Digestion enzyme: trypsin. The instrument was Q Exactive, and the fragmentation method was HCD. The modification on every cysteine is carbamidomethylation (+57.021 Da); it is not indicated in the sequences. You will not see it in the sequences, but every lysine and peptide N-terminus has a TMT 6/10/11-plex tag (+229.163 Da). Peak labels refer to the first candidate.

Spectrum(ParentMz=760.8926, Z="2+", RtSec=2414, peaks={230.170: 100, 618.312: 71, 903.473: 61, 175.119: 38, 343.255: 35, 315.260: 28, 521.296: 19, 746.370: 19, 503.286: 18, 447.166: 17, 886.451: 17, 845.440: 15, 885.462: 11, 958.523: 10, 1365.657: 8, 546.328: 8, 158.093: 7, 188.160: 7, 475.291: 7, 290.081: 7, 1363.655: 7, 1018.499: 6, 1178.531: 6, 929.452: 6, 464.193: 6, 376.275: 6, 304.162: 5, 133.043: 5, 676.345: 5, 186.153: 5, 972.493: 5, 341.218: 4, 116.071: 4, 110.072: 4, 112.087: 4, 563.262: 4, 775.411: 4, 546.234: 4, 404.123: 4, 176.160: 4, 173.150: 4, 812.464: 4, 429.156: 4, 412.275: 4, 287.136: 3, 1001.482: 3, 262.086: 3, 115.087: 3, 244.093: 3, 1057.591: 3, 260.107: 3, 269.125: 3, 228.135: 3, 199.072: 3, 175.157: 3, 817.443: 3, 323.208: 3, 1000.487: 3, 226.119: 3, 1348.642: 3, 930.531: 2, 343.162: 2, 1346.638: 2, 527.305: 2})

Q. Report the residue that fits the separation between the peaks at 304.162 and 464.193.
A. The interval measures 160.031 and matches cysteine (C) with carbamidomethylation, residue mass 160.031.

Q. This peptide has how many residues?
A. Its length is 10 residues.

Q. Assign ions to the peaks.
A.
175.119 y(1) +R
304.162 y(2) +E
464.193 y(3) +C
563.262 y(4) +V
676.345 y(5) +L
775.411 y(6) +V
903.473 y(7) +Q
1018.499 y(8) +N[+0.9840]
1178.531 y(9) +C
343.255 b(1) +I
503.286 b(2) +C
618.312 b(3) +N[+0.9840]
746.370 b(4) +Q
845.440 b(5) +V
958.523 b(6) +L
1057.591 b(7) +V
158.093 y(1)-NH3
287.136 y(2)-NH3
447.166 y(3)-NH3
546.234 y(4)-NH3
885.462 y(7)-H2O
886.451 y(7)-NH3
1000.487 y(8)-H2O
1001.482 y(8)-NH3
315.260 a(1)
475.291 a(2)
817.443 a(5)
930.531 a(6)
228.135 internal QV
244.093 internal N[+0.9840]Q
260.107 internal VC
262.086 internal CE-CO
290.081 internal CE
341.218 internal QVL
343.162 internal N[+0.9840]QV
404.123 internal CN[+0.9840]Q
112.087 immonium R-NH3
133.043 immonium C(cam)
230.170 tag ion

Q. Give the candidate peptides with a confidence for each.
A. ICN[+0.9840]QVLVCER, probability 0.99

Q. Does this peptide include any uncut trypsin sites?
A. It has none.

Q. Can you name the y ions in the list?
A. y1, y2, y3, y4, y5, y6, y7, y8 and y9.